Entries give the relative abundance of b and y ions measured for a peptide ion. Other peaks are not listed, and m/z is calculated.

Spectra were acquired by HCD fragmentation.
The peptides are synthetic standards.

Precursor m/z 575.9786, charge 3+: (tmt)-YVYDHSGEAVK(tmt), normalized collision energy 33
m/z 376.276, Int. 83 "y1"
m/z 393.234, Int. 9 "b1"
m/z 410.242, Int. 1 "y6²⁺"
m/z 454.229, Int. 80 "b5²⁺"
m/z 475.344, Int. 65 "y2"
m/z 478.772, Int. 19 "y7²⁺"
m/z 492.302, Int. 18 "b2"
m/z 497.745, Int. 51 "b6²⁺"
m/z 526.256, Int. 20 "b7²⁺"
m/z 536.285, Int. 3 "y8²⁺"
m/z 546.381, Int. 80 "y3"
m/z 590.777, Int. 54 "b8²⁺"
m/z 626.296, Int. 27 "b9²⁺"
m/z 655.365, Int. 9 "b3"
m/z 675.424, Int. 21 "y4"
m/z 675.830, Int. 5 "b10²⁺"
m/z 732.445, Int. 70 "y5"
m/z 770.392, Int. 100 "b4"
m/z 819.477, Int. 50 "y6"
m/z 907.451, Int. 6 "b5"
m/z 956.536, Int. 1 "y7"

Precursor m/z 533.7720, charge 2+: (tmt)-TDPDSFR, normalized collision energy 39
m/z 175.119, Int. 36 "y1"
m/z 322.187, Int. 5 "y2"
m/z 331.218, Int. 12 "b1"
m/z 409.219, Int. 71 "y3"
m/z 446.245, Int. 88 "b2"
m/z 524.246, Int. 2 "y4"
m/z 543.298, Int. 3 "b3"
m/z 621.299, Int. 100 "y5"
m/z 658.325, Int. 36 "b4"
m/z 736.326, Int. 2 "y6"
m/z 745.357, Int. 12 "b5"

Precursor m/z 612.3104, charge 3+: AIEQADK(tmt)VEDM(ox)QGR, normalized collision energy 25
m/z 175.119, Int. 4 "y1"
m/z 185.128, Int. 30 "b2"
m/z 314.171, Int. 11 "b3"
m/z 493.279, Int. 19 "b7²⁺"
m/z 513.267, Int. 7 "b5"
m/z 542.814, Int. 11 "b8²⁺"
m/z 604.319, Int. 19 "y8²⁺"
m/z 607.335, Int. 4 "b9²⁺"
m/z 622.261, Int. 19 "y5"
m/z 661.832, Int. 37 "y9²⁺"
m/z 697.351, Int. 52 "y10²⁺"
m/z 751.304, Int. 41 "y6"
m/z 761.380, Int. 44 "y11²⁺"
m/z 825.901, Int. 100 "y12²⁺"
m/z 850.372, Int. 22 "y7"

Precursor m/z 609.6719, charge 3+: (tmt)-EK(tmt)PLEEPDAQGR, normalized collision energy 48
m/z 175.119, Int. 34 "y1"
m/z 216.122, Int. 2 "y4²⁺"
m/z 232.140, Int. 13 "y2"
m/z 358.739, Int. 18 "b2²⁺"
m/z 359.213, Int. 35 "b1"
m/z 407.265, Int. 6 "b3²⁺"
m/z 431.236, Int. 100 "y4"
m/z 451.204, Int. 1 "y8²⁺"
m/z 463.807, Int. 12 "b4²⁺"
m/z 528.329, Int. 15 "b5²⁺"
m/z 546.263, Int. 6 "y5"
m/z 592.850, Int. 7 "b6²⁺"
m/z 643.316, Int. 23 "y6"
m/z 698.890, Int. 5 "b8²⁺"
m/z 716.471, Int. 3 "b2"
m/z 772.358, Int. 5 "y7"
m/z 1014.485, Int. 2 "y9"
m/z 1111.538, Int. 4 "y10"

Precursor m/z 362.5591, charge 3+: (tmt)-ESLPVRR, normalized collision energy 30
m/z 166.114, Int. 2 "y2²⁺"
m/z 175.119, Int. 73 "y1"
m/z 264.174, Int. 35 "y4²⁺"
m/z 320.716, Int. 6 "y5²⁺"
m/z 331.220, Int. 9 "y2"
m/z 359.213, Int. 28 "b1"
m/z 364.232, Int. 24 "y6²⁺"
m/z 430.288, Int. 7 "y3"
m/z 446.245, Int. 100 "b2"
m/z 456.279, Int. 12 "b6²⁺"
m/z 527.341, Int. 24 "y4"
m/z 559.329, Int. 47 "b3"
m/z 727.457, Int. 6 "y6"
m/z 755.450, Int. 4 "b5"

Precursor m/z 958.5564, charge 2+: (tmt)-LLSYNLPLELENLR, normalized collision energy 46
m/z 175.119, Int. 53 "y1"
m/z 288.203, Int. 12 "y2"
m/z 343.254, Int. 100 "b1"
m/z 402.246, Int. 25 "y3"
m/z 456.338, Int. 48 "b2"
m/z 531.289, Int. 7 "y4"
m/z 543.370, Int. 49 "b3"
m/z 644.373, Int. 24 "y5"
m/z 706.434, Int. 20 "b4"
m/z 773.415, Int. 4 "y6"
m/z 820.477, Int. 54 "b5"
m/z 886.499, Int. 2 "y7"
m/z 933.561, Int. 15 "b6"
m/z 983.552, Int. 12 "y8"
m/z 1096.636, Int. 3 "y9"
m/z 1210.679, Int. 2 "y10"
m/z 1373.742, Int. 2 "y11"
m/z 1460.774, Int. 2 "y12"
m/z 1573.858, Int. 1 "y13"

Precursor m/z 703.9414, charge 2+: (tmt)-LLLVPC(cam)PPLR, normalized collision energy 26
m/z 175.119, Int. 5 "y1"
m/z 343.254, Int. 46 "b1"
m/z 456.338, Int. 38 "b2"
m/z 482.309, Int. 8 "y4"
m/z 569.422, Int. 45 "b3"
m/z 668.491, Int. 84 "b4"
m/z 739.392, Int. 100 "y6"
m/z 838.460, Int. 36 "y7"
m/z 925.574, Int. 14 "b6"
m/z 951.544, Int. 45 "y8"
m/z 1064.629, Int. 48 "y9"
m/z 1232.764, Int. 4 "b9"